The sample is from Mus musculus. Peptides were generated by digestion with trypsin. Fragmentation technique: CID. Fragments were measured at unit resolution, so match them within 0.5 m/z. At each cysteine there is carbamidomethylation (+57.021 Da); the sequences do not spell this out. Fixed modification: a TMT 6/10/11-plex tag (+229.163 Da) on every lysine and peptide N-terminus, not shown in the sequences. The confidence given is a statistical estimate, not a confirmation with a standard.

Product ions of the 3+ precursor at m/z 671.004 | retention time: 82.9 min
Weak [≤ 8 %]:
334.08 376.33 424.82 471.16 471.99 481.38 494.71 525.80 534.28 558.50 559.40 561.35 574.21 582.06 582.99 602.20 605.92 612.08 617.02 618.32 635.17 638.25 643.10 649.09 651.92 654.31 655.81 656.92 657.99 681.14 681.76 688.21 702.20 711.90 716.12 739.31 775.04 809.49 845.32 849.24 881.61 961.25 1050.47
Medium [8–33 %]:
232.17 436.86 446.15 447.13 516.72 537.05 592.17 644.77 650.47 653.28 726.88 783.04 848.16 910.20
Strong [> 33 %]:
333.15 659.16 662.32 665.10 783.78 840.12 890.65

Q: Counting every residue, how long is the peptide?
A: Its length is 15 residues.

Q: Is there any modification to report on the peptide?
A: Nope.

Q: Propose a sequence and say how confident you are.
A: CLAQSTCLCELLTGR (99%)

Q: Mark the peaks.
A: 232.17 = y2 | 333.15 = y3 | 424.82 = y7 2+ | 446.15 = y4 | 447.13 = y4 isotope | 481.38 = y8 2+ | 516.72 = b7-H2O 2+ | 525.80 = b7 2+ | 561.35 = y9 2+ | 574.21 = b3 | 653.28 = b9-H2O 2+ | 662.32 = b9 2+ | 665.10 = p-H2O 3+ | 726.88 = b10 2+ | 783.78 = b11 2+ | 840.12 = b12 2+ | 848.16 = y7 | 890.65 = b13 2+ | 910.20 = b14-H2O 2+ | 1050.47 = b7

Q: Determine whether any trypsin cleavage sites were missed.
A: None were missed.